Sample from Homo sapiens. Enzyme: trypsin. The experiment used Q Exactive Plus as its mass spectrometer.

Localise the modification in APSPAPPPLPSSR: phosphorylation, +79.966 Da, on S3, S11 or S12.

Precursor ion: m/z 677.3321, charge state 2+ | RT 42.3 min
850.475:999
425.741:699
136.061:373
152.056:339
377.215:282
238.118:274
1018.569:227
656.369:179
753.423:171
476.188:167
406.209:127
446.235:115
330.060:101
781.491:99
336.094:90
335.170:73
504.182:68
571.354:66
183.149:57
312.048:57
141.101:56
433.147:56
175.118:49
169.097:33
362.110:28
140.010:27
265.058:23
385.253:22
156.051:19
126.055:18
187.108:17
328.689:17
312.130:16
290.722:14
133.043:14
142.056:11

Evidence: y7++ at 377.215, y8++ at 425.741 and y8+ at 850.475. Fits S3. Does not fit S11. Judged by y7++ at 377.215, y8++ at 425.741 and y8+ at 850.475, the fit is to S3 and not to S12. The modified site is S3, giving APS[+79.9663]PAPPPLPSSR.

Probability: 99%
What each peak is: y8+ at 850.475; y8++ at 425.741; y7++ at 377.215; b3-H3PO4+ at 238.118; y10+ at 1018.569; y6+ at 656.369; y7+ at 753.423; a5+ at 476.188; b5-H3PO4+ at 406.209; y4+ at 446.235; b3+ at 336.094; b4-H3PO4+ at 335.170; b5+ at 504.182; a2+ at 141.101; b4+ at 433.147; y1+ at 175.118; b2+ at 169.097; int. PS[+79.9663]P at 362.110; int. PS[+79.9663] at 265.058; y6++ at 328.689